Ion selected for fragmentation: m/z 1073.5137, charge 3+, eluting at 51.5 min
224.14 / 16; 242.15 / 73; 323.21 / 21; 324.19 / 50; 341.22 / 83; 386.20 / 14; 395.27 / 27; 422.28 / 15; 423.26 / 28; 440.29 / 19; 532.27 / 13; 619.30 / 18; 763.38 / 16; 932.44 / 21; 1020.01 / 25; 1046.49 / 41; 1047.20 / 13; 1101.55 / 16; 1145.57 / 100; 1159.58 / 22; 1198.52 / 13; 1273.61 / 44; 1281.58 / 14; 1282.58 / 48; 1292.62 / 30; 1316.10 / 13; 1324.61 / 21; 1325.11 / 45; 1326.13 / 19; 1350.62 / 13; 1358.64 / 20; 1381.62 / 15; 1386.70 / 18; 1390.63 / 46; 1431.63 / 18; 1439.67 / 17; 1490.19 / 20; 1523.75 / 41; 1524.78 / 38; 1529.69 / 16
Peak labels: 532.27 = y4, 619.30 = y5 +S, 932.44 = y8 +GQQ, 1046.49 = y9 +N, 1159.58 = y10 +I, 1273.61 = y11 +N, 1386.70 = y12 +I, 1523.75 = y13 +H, 1324.61 = y23^2, 1439.67 = y25^2 +VM, 242.15 = b2 +QL, 341.22 = b3 +V, 440.29 = b4 +V, 386.20 = y3-18, 1316.10 = y23-17^2, 1381.62 = y24-17^2, 224.14 = b2-18, 323.21 = b3-18, 324.19 = b3-17, 422.28 = b4-18, 423.26 = b4-17, 1325.11 = y23^2 13C
Best hit: QLVVMGEM(ox)NYGENTIHININGQQSQEQK (prob. 85%)
Modifications: oxidation on M8 | Calculated monoisotopic mass: 3217.5132 Da | Bond coverage: 12 of 27 | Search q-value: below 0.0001 | Neutral mass: 3217.519 Da | Order not fixed by the main ion series: Q1-L2, G6-I15, G21-Q23, Q25-K28

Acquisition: Enzyme used for proteolysis: trypsin. These are HCD spectra.